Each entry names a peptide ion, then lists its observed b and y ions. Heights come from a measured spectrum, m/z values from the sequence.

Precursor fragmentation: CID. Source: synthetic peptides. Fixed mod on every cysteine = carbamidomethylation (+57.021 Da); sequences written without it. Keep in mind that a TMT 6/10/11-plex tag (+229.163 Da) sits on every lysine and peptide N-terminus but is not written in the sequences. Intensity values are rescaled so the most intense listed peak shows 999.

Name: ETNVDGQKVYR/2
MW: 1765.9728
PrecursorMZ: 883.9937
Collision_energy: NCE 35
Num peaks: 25
359.213 50 b1
460.260 30 b2
490.298 130 y6^2
547.811 30 y7^2
574.303 80 b3
597.346 10 y8^2
654.367 20 y9^2
665.872 20 b8^2
673.372 60 b4
704.891 120 y10^2
715.406 50 b9^2
788.399 949 b5
794.509 40 y4
796.938 90 b10^2
845.420 40 b6
922.567 20 y5
973.479 20 b7
979.589 999 y6
1094.616 90 y7
1193.684 40 y8
1307.727 30 y9
1330.737 20 b8
1408.775 70 y10
1429.805 20 b9
1592.868 50 b10

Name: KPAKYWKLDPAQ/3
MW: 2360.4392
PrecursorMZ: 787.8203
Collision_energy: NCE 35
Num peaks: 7
587.428 222 b1
684.481 222 b2
731.463 333 b6^2
755.518 111 b3
888.016 111 y11^2
910.092 111 b7^2
1024.147 999 b9^2

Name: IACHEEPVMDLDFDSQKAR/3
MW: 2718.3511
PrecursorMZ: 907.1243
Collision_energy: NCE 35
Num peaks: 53
302.211 10 y3^2
343.254 111 b1
356.194 30 b4^2
366.240 20 y4^2
409.756 706 y5^2
414.291 121 b2
420.715 81 b5^2
485.237 161 b6^2
533.763 131 b7^2
540.804 949 y7^2
574.322 192 b3
583.297 151 b8^2
598.317 50 y8^2
603.414 50 y3
648.818 30 b9^2
654.859 949 y9^2
706.331 202 b10^2
711.381 121 b4
712.373 101 y10^2
731.473 61 y4
762.873 61 b11^2
777.893 71 y11^2
818.505 282 y5
820.387 182 b12^2
827.427 61 y12^2
840.424 242 b5
875.953 999 y13^2
893.921 61 b13^2
933.531 101 y6
940.475 131 y14^2
951.434 50 b14^2
969.466 383 b6
994.950 20 b15^2
1004.996 71 y15^2
1066.519 30 b7
1073.526 202 y16^2
1080.600 111 y7
1153.541 212 y17^2
1165.587 30 b8
1189.059 474 y18^2
1195.627 111 y8
1237.608 141 b17^2
1273.127 182 b18^2
1296.628 61 b9
1308.711 121 y9
1411.655 212 b10
1423.738 71 y10
1524.739 20 b11
1554.778 50 y11
1639.766 182 b12
1750.900 61 y13
1879.942 10 y14
1901.861 81 b14

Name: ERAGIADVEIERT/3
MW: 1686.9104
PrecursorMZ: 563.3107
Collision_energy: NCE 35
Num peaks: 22
258.161 29 b2^2
276.167 59 y2
322.190 15 b4^2
405.209 29 y3
414.250 44 b6^2
471.764 999 b7^2
515.314 15 b2
518.293 147 y4
521.298 88 b8^2
551.791 44 y10^2
586.351 382 b3
587.309 73 y11^2
642.361 132 b10^2
643.372 44 b4
647.336 103 y5
665.360 29 y12^2
706.883 323 b11^2
746.404 309 y6
756.457 29 b5
784.933 15 b12^2
861.431 44 y7
932.468 29 y8

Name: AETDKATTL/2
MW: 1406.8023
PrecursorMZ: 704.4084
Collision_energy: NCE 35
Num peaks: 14
301.207 80 b1
430.250 190 b2
502.295 270 b5^2
531.298 60 b3
537.813 370 b6^2
588.337 400 b7^2
638.861 400 b8^2
646.325 999 b4
762.492 879 y5
877.519 70 y6
978.567 200 y7
1003.582 30 b5
1074.620 20 b6
1107.609 140 y8

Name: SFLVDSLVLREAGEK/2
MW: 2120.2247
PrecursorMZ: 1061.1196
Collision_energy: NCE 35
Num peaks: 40
317.202 30 b1
376.276 140 y1
464.271 110 b2
505.318 30 y2
562.340 90 y3
565.840 20 y8^2
577.355 170 b3
622.382 30 y9^2
633.377 160 y4
665.898 939 y10^2
676.423 140 b4
680.414 20 b10^2
723.412 50 y11^2
744.935 30 b11^2
762.419 70 y5
772.946 40 y12^2
780.453 20 b12^2
791.450 899 b5
808.964 30 b13^2
829.488 50 y13^2
873.485 220 b14^2
878.482 100 b6
903.022 50 y14^2
918.521 120 y6
991.566 90 b7
1031.605 240 y7
1090.635 120 b8
1130.673 100 y8
1203.719 80 b9
1243.757 50 y9
1330.789 999 y10
1359.820 70 b10
1445.816 180 y11
1488.862 110 b11
1544.885 120 y12
1559.899 80 b12
1616.921 40 b13
1657.969 80 y13
1745.964 190 b14
1805.037 60 y14

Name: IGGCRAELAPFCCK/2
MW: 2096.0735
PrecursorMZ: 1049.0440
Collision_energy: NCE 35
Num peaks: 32
343.254 20 b1
376.276 80 y1
400.276 10 b2
457.297 20 b3
536.306 100 y2
617.328 30 b4
627.845 20 b10^2
696.337 150 y3
740.884 10 y10^2
773.429 90 b5
781.394 40 b12^2
820.899 60 y11^2
843.405 60 y4
844.466 60 b6
849.410 40 y12^2
861.410 40 b13^2
877.921 90 y13^2
940.458 999 y5
973.509 370 b7
1011.495 270 y6
1086.593 160 b8
1124.579 320 y7
1157.630 669 b9
1253.622 60 y8
1254.683 50 b10
1324.659 160 y9
1401.751 90 b11
1480.760 20 y10
1561.782 40 b12
1697.812 30 y12
1721.812 30 b13
1754.834 110 y13

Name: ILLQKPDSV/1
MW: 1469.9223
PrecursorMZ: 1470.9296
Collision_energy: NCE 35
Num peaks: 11
456.338 30 b2
569.422 60 b3
697.481 130 b4
774.456 100 y5
902.514 60 y6
1015.599 100 y7
1054.739 999 b5
1128.683 180 y8
1151.792 20 b6
1266.819 689 b7
1353.851 100 b8

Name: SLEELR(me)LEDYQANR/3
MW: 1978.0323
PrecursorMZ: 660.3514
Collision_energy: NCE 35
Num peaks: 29
289.162 20 y2
317.202 70 b1
326.164 10 y5^2
360.199 30 y3
383.678 40 y6^2
430.286 70 b2
448.199 10 y7^2
486.290 90 b6^2
488.258 30 y4
504.741 20 y8^2
542.832 50 b7^2
559.329 320 b3
589.799 40 y9^2
607.353 210 b8^2
646.341 999 y10^2
651.321 859 y5
664.867 170 b9^2
688.371 729 b4
710.863 130 y11^2
746.398 60 b10^2
766.348 120 y6
775.384 30 y12^2
801.456 130 b5
810.428 170 b11^2
831.926 70 y13^2
845.946 150 b12^2
895.390 70 y7
902.968 310 b13^2
1008.474 100 y8

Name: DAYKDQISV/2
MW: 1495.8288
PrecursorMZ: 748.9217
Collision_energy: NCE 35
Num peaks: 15
345.197 80 b1
416.234 20 b2
468.781 50 b4^2
526.295 999 b5^2
576.827 30 y8^2
579.298 30 b3
590.324 519 b6^2
646.866 480 b7^2
690.382 290 b8^2
918.546 40 y6
936.555 10 b4
1051.582 60 b5
1081.609 40 y7
1152.646 100 y8
1179.641 10 b6